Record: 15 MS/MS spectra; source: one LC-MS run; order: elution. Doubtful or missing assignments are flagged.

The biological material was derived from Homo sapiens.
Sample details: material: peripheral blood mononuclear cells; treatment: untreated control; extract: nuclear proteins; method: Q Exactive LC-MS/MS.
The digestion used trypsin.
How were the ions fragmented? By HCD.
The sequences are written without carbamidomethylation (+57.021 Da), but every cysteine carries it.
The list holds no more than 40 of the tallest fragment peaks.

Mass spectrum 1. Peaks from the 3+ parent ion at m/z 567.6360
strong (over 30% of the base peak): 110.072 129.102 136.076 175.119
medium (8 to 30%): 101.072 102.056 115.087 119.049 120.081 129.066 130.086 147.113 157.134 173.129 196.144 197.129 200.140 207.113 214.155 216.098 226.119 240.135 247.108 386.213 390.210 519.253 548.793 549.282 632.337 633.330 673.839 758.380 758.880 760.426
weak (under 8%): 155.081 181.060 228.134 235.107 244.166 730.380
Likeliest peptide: QLLNESQQKIESQR
Probability: 99%
Error: +0.5 ppm | Intensity explained: 24% | Protein: A-kinase anchor protein 9 (AKAP9, Q99996) | Order taken from the database: Q1-L2, N4-Q8, S12-Q13
Assignments: {"101.07": "a1", "102.06": "immonium E", "175.12": "y1", "214.16": "a2", "390.21": "y3", "519.25": "y4", "632.34": "y5", "673.84": "y11^2", "730.38": "y12^2", "760.43": "y6"}

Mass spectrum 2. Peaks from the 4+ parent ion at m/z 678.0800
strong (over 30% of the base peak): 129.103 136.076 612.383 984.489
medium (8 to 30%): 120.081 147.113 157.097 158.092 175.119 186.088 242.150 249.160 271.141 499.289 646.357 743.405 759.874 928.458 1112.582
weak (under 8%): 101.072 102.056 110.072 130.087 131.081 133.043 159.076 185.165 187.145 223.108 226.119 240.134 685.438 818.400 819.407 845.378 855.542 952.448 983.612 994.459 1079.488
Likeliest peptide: GVNASAQ[Deamidated]KFATDGEGYKPCDPQVIR
Probability: 60%
Not ruled out: GVNASAQKFATDGEGYKPCDPQVIR as its M+1 isotope - 15%; GVN[Deamidated]ASAQKFATDGEGYKPCDPQVIR - 10%
Protein: Spectrin beta chain, non-erythrocytic 1 (SPTBN1, Q01082)
Assignments for the leading candidate: {"101.07": "immonium Q", "102.06": "immonium E", "120.08": "immonium F", "129.10": "a2", "131.08": "int AS-28", "133.04": "immonium C(cam)", "136.08": "immonium Y", "157.10": "b2", "158.09": "y1-17", "159.08": "int AS", "175.12": "y1", "186.09": "int NA", "226.12": "int PQ", "271.14": "b3", "612.38": "y5", "759.87": "y13^2", "984.49": "y8", "1112.58": "y9"}

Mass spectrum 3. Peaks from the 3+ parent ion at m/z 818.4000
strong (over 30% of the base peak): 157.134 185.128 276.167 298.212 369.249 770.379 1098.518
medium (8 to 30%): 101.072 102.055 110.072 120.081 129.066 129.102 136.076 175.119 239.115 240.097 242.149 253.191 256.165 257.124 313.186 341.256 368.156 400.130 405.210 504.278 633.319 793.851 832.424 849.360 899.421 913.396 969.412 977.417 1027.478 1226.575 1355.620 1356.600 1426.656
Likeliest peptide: ALLALQQQCAEQAQEHEVETR as its M+1 isotope
Probability: 80%
Assignments: {"101.07": "immonium Q", "102.06": "immonium E", "110.07": "immonium H", "157.13": "a2", "175.12": "y1", "185.13": "b2", "242.15": "int LQ", "257.12": "int QQ", "276.17": "y2", "298.21": "b3", "313.19": "int ALQ", "341.26": "a4", "369.25": "b4", "405.21": "y3", "504.28": "y4", "633.32": "y5", "770.38": "y6", "793.85": "y13^2", "849.36": "y14-17^2", "899.42": "y7", "913.40": "y15-17^2", "977.42": "y16-17^2", "1027.48": "y8", "1098.52": "y9", "1226.58": "y10", "1355.62": "y11", "1426.66": "y12"}

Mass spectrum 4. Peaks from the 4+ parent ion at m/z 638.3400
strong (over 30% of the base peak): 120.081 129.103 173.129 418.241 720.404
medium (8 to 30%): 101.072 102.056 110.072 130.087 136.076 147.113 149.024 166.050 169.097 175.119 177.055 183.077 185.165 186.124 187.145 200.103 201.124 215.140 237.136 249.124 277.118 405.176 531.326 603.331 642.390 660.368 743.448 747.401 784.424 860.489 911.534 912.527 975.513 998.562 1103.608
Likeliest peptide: AQFEQ[Deamidated]LKDGKTTVKDLSELGSVR
Probability: 80%
Not ruled out: AQFEQLKDGKTTVKDLSELGSVR as its M+1 isotope - 5%
Protein: Plectin (PLEC, Q15149)
Assignments for the leading candidate: {"101.07": "immonium Q", "102.06": "immonium E", "120.08": "immonium F", "175.12": "y1", "183.08": "b2-17", "200.10": "b2", "405.18": "int QFE", "418.24": "y4", "531.33": "y5", "660.37": "y6", "747.40": "y7", "784.42": "y21^3", "860.49": "y8", "975.51": "y9", "1103.61": "y10"}

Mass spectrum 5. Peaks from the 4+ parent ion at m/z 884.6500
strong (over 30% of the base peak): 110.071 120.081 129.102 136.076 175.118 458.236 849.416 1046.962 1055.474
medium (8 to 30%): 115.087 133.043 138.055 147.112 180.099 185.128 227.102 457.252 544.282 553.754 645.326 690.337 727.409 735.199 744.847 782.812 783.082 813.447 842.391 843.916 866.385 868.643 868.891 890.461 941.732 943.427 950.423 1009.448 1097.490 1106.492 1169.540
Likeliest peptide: LAGRDTLYSCAAM[Oxidation]PNSASRDEFPCGFTSPANR
Probability: 90%
Error: -0.2 ppm | Intensity explained: 60% | Protein: Dedicator of cytokinesis protein 11 (DOCK11, Q5JSL3) | Order taken from the database: L1-A2, G3-L7, S9-M13, P14-F22, G25-F26, P29-N31
Assignments: {"120.08": "immonium F", "133.04": "immonium C(cam)", "136.08": "immonium Y", "175.12": "y1", "185.13": "b2", "457.25": "y4", "544.28": "y5", "553.75": "y10^2", "645.33": "y6", "727.41": "b7", "849.42": "y8", "868.64": "parent-64^4", "868.89": "parent-64^4 M+1", "890.46": "b8", "1009.45": "y9", "1046.96": "y19-17^2", "1055.47": "y19^2", "1106.49": "y10"}

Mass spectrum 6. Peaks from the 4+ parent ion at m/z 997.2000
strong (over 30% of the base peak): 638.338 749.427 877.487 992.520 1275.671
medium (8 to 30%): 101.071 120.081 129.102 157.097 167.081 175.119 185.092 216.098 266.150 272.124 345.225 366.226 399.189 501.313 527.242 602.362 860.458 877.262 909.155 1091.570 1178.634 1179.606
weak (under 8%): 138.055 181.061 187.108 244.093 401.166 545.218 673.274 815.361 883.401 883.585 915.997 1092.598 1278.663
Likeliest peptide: GDVEGSQSQDEGEGSGESERGSGSQSSVPSVDQFTGVGIR as its M+1 isotope
Probability: 90%
Intensity explained: 80% | Protein: Structural maintenance of chromosomes protein 3 (SMC3, Q9UQE7) | Order taken from the database: G1-V3, G5-S6, S8-V28, P29-V31, G36-V37, G38-I39
Assignments: {"101.07": "immonium Q", "120.08": "immonium F", "129.10": "int GV-28", "157.10": "int GV", "167.08": "int PS-18", "175.12": "y1", "185.09": "int PS", "187.11": "int SV", "216.10": "int SQ", "244.09": "int QD", "272.12": "b3", "345.23": "y3", "399.19": "int PSVD", "401.17": "b4", "501.31": "y5", "527.24": "int PSVDQ", "545.22": "b6", "602.36": "y6", "638.34": "y12^2", "673.27": "b7", "749.43": "y7", "860.46": "y8-17", "877.49": "y8", "992.52": "y9", "1275.67": "y12"}

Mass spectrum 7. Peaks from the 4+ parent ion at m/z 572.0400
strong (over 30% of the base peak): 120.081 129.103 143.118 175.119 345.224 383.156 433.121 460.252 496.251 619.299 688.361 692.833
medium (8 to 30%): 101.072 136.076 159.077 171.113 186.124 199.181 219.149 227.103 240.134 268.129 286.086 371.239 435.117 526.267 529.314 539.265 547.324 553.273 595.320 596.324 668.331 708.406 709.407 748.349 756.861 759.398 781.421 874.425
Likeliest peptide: KFGLTPEQFGENLRDSYQR
Probability: 90%
Error: +3.2 ppm | Intensity explained: 39% | Protein: Transcription elongation factor SPT6 (SUPT6H, Q7KZ85) | Order taken from the database: K1-T5, P6-E7, G10-E11, N12-D15, S16-Q18
Assignments: {"101.07": "immonium Q", "120.08": "immonium F", "136.08": "immonium Y", "175.12": "y1", "526.27": "y8^2", "529.31": "b5-18", "547.32": "b5", "553.27": "y4", "619.30": "y10^2", "692.83": "y11^2", "748.35": "y12-17^2", "756.86": "y12^2"}

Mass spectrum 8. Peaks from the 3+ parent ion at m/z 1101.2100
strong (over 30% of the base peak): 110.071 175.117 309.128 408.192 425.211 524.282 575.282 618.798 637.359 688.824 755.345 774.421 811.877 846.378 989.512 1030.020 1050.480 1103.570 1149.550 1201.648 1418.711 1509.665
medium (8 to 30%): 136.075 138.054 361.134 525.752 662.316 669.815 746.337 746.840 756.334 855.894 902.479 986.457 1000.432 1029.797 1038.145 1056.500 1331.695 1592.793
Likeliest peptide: GNHVIRDEEVSSADISSSSEVISQHLVSYR as its M+1 isotope
Probability: 90%
Intensity explained: 78% | Protein: Nucleoprotein TPR (TPR, P12270) | Order taken from the database: G1-H3, I5-E9, A13-D14, S16-E20, V21-I22, S28-Y29
Assignments: {"110.07": "immonium H", "136.08": "immonium Y", "175.12": "y1", "309.13": "b3", "361.13": "int SSAD", "408.19": "b4", "425.21": "y3", "524.28": "y4", "525.75": "b9^2", "575.28": "b10^2", "618.80": "b11^2", "637.36": "y5", "662.32": "b12^2", "688.82": "b13-18^2", "746.34": "b14-18^2", "746.84": "b14-17^2", "755.35": "b14^2", "774.42": "y6", "811.88": "b15^2", "902.48": "y7", "989.51": "y8", "1050.48": "b9", "1149.55": "b10", "1201.65": "y10", "1509.67": "b14"}

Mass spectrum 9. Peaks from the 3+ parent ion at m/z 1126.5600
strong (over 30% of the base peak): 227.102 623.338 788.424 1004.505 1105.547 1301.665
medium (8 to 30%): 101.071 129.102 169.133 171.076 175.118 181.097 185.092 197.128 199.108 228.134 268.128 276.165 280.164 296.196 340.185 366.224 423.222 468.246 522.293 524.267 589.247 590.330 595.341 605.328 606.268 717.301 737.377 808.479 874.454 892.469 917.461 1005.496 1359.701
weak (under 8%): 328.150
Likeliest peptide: TPEPVVPTAPELQPSTSTDQ[Deamidated]PVTSEPTSQVTR
Probability: 45%
Not ruled out: TPEPVVPTAPELQPSTSTDQPVTSEPTSQVTR as its M+1 isotope - 35%; TPEPVVPTAPELQ[Deamidated]PSTSTDQPVTSEPTSQVTR - 10%
Protein: Mediator of DNA damage checkpoint protein 1 (MDC1, Q14676)
Assignments for the leading candidate: {"101.07": "immonium Q", "169.13": "int PV-28", "175.12": "y1", "181.10": "b2-18", "185.09": "int PS", "197.13": "int PV", "199.11": "b2", "227.10": "int PE", "228.13": "int QV", "276.17": "y2", "296.20": "int PVV", "328.15": "b3", "340.19": "int PEL", "423.22": "int PEPV", "468.25": "int PELQ", "522.29": "int PEPVV", "524.27": "b5", "589.25": "int PSTSTD", "590.33": "y5", "595.34": "a6", "605.33": "b6-18", "623.34": "b6", "788.42": "y7", "874.45": "b9-18", "892.47": "b9", "917.46": "y8", "1004.51": "y9", "1105.55": "y10", "1301.67": "y12", "1359.70": "b13"}

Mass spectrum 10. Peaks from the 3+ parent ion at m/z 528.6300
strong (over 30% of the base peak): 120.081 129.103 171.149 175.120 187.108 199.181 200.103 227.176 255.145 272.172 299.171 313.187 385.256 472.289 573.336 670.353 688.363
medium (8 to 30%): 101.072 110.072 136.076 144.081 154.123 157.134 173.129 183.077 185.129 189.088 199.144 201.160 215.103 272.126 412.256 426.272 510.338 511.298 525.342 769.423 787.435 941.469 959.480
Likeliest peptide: ILAQVVGDVDTSLPR as its M+1 isotope
Probability: 90%
Intensity explained: 83% | Protein: 116 kDa U5 small nuclear ribonucleoprotein component (EFTUD2, Q15029) | Order taken from the database: A3-Q4, G7-D8
Assignments: {"101.07": "immonium Q", "157.13": "int LA-28", "171.15": "int VV-28", "175.12": "y1", "185.13": "int LA", "187.11": "int DV-28", "189.09": "int TS", "199.14": "int VV", "199.18": "a2", "200.10": "int AQ", "215.10": "int DV", "227.18": "b2", "255.15": "y2-17", "272.13": "int VGD", "272.17": "y2", "299.17": "int AQV", "313.19": "int LAQ", "385.26": "y3", "412.26": "int LAQV", "426.27": "b4", "472.29": "y4", "525.34": "b5", "573.34": "y5", "670.35": "y6-18", "688.36": "y6", "769.42": "y7-18", "787.44": "y7", "941.47": "y9-18", "959.48": "y9"}

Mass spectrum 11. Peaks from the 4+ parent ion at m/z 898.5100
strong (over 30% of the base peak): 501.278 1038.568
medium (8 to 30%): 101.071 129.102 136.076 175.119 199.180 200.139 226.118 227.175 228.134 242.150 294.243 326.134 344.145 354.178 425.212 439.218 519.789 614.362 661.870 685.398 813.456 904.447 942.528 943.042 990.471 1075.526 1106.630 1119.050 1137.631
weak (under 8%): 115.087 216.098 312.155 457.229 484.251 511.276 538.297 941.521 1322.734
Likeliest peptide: LLVQTSVQAKPGHVSPLQLTNIQVPQQALPTQR as its M+1 isotope
Probability: 85%
Intensity explained: 71% | Protein: MHC class II regulatory factor RFX1 (RFX1, P22670) | Order taken from the database: V3-N21, I22-Q23, P30-Q32
Assignments: {"101.07": "immonium Q", "175.12": "y1", "199.18": "a2", "200.14": "int AK", "216.10": "int TN", "226.12": "int PQ", "227.18": "b2", "228.13": "int VQ", "242.15": "int LQ", "354.18": "int PQQ", "425.21": "int PQQA", "484.25": "y4-17", "501.28": "y4", "511.28": "y9-17^2", "519.79": "y9^2", "538.30": "int PQQAL", "614.36": "y5", "685.40": "y6", "813.46": "y7", "941.52": "y8", "942.53": "y8 M+1", "1038.57": "y9", "1106.63": "b21^2", "1137.63": "y10"}

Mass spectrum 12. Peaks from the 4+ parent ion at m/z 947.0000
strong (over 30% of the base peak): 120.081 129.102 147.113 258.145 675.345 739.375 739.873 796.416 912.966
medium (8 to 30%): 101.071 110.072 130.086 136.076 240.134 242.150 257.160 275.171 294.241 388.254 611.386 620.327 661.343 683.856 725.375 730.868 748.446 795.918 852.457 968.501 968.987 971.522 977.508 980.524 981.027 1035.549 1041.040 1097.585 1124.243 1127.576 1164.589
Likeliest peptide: IIDRIHGTEEGQQILKQPVSERLDFVCSFLQK as its M+1 isotope
Probability: 85%
Intensity explained: 81% | Protein: Nuclear mitotic apparatus protein 1 (NUMA1, Q14980) | Order taken from the database: I1-I5, G7-E9, G11-Q12, K16-Q17, P18-F25, V26-F29
Assignments: {"101.07": "immonium Q", "110.07": "immonium H", "120.08": "immonium F", "129.10": "y1-18", "130.09": "y1-17", "147.11": "y1", "242.15": "int QI", "257.16": "y2-18", "258.15": "y2-17", "275.17": "y2", "388.25": "y3", "611.39": "b5", "675.35": "b12^2", "730.87": "b13-17^2", "739.38": "b13^2", "739.87": "b13^2 M+1", "748.45": "b6", "795.92": "b14^2", "796.42": "b14^2 M+1", "852.46": "b15^2", "912.97": "y15^2", "968.50": "b25^3", "971.52": "b17-18^2", "980.52": "b17^2", "981.03": "b17^2 M+1", "1035.55": "b9", "1041.04": "y17^2", "1097.59": "y18^2", "1164.59": "b10"}

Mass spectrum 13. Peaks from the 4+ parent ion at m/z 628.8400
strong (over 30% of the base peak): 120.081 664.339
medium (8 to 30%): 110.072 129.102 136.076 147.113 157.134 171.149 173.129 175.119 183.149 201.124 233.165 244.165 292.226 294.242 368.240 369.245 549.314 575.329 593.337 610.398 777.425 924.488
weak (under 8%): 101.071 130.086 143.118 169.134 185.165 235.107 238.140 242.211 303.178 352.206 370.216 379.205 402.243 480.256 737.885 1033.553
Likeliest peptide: AVAHTLPKDVAENAGLFIDFVQR as its M+1 isotope
Probability: 90%
Intensity explained: 58% | Protein: Pogo transposable element with ZNF domain (POGZ, Q7Z3K3) | Order taken from the database: A1-H4, P7-G15
Assignments: {"101.07": "immonium Q", "110.07": "immonium H", "120.08": "immonium F", "143.12": "a2", "175.12": "y1", "303.18": "y2", "379.21": "b4", "402.24": "y3", "480.26": "b5", "549.31": "y4", "575.33": "b6-18", "593.34": "b6", "664.34": "y5", "737.89": "b15^2", "777.43": "y6", "924.49": "y7"}

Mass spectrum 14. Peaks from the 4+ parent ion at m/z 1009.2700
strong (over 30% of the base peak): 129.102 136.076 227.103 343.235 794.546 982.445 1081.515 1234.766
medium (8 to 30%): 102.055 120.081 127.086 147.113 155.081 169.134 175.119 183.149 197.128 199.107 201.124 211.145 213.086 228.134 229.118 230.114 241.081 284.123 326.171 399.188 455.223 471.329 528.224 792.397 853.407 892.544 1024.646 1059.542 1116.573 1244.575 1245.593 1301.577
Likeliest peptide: KYYPTAEEVYGPEVETIVQEEDTQPLTEPIIKPVK as its M+1 isotope
Probability: 85%
Intensity explained: 83% | Protein: 116 kDa U5 small nuclear ribonucleoprotein component (EFTUD2, Q15029) | Order taken from the database: K1-Y3, P4-E7, G11-Q24, P25-L26, T27-E28, P29-I31, P33-V34
Assignments: {"102.06": "immonium E", "127.09": "int GP-28", "129.10": "y1-18", "136.08": "immonium Y", "147.11": "y1", "155.08": "int GP", "169.13": "int PV-28", "183.15": "int PL-28", "197.13": "int PV", "199.11": "int PT", "201.12": "int EV-28", "211.15": "int PL", "227.10": "int PE", "228.13": "int VQ", "229.12": "int EV", "230.11": "int TQ", "284.12": "int GPE", "326.17": "int PEV", "343.24": "y3", "399.19": "int PTAE", "455.22": "b3", "471.33": "y4", "528.22": "int PTAEE", "794.55": "y7", "853.41": "b7", "982.45": "b8", "1024.65": "y9", "1081.52": "b9", "1234.77": "y11", "1244.58": "b10"}

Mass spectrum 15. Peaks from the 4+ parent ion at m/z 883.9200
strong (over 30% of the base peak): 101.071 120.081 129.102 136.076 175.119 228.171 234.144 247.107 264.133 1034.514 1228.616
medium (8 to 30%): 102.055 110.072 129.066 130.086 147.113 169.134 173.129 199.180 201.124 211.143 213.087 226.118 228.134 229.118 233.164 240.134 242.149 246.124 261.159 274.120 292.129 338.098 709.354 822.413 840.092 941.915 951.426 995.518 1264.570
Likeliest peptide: QYIQCLYAFECKIERGEDPPPDIFAAADSK as its M+1 isotope
Probability: 60%
Assignments: {"101.07": "a1", "102.06": "immonium E", "120.08": "immonium F", "129.10": "y1-18", "130.09": "y1-17", "136.08": "immonium Y", "147.11": "y1", "201.12": "int DI-28", "213.09": "int DP", "229.12": "int DI", "233.16": "int IF-28", "234.14": "y2", "242.15": "int IQ", "246.12": "y5^2", "261.16": "int IF", "264.13": "a2", "274.12": "b2-18", "292.13": "b2", "709.35": "y7", "951.43": "b7-18", "1034.51": "y10", "1228.62": "y12"}